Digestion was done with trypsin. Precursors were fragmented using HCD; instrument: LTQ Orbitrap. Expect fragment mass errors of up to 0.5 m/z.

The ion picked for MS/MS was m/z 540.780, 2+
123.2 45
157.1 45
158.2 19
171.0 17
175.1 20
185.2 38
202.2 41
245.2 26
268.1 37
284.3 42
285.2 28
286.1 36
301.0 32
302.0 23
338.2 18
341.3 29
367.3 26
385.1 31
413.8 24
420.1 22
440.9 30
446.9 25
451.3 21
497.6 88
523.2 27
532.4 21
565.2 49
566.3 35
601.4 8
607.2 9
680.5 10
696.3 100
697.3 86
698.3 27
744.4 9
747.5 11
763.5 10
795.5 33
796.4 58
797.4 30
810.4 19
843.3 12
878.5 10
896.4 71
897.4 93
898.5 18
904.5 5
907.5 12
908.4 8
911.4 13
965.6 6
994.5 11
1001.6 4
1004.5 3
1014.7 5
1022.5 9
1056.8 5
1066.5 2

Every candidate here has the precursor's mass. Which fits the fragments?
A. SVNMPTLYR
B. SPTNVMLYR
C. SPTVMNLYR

Choice C, SPTVMNLYR.

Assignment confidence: firm
Interpreted peaks:
y1	175.1
y2	338.2
y3	451.3
y4	565.2
y5	696.3
y6	795.5
y7	896.4
y8²⁺	497.6
b2	185.2
b3	286.1
b4	385.1
b3-H2O	268.1
a2 or y1-H2O	157.1
y7-H2O or a8	878.5